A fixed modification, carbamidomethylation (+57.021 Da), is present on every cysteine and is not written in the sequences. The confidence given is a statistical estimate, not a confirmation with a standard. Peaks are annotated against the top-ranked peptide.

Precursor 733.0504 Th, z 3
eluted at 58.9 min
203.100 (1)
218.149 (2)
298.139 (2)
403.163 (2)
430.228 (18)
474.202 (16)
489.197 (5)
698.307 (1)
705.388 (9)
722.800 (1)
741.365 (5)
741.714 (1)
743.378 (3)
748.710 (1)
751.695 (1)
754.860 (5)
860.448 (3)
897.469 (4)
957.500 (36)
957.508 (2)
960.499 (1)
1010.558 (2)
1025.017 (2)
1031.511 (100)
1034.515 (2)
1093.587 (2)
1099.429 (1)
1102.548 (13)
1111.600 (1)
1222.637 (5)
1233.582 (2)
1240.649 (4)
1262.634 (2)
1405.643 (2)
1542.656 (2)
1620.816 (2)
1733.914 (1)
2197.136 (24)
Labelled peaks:
* 860.448 = y10
* 957.500 = y11 +P
* 897.469 = b10
* 1010.558 = b11 +L
* 1111.600 = b12 +T
* 1240.649 = b13 +E
* 1093.587 = b12-18
* 1222.637 = b13-18
* 2197.136 = prec
Putative peptide: VAEGEIGGLALTEPGAGSDAAAIK
Confidence in the match: 60%
Runners-up: none of these (prob. 40%)
Neutral mass: 2196.129 Da

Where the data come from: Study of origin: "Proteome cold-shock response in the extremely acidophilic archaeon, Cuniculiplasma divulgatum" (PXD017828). Derived from Cuniculiplasma divulgatum. Protein digestion was performed with trypsin.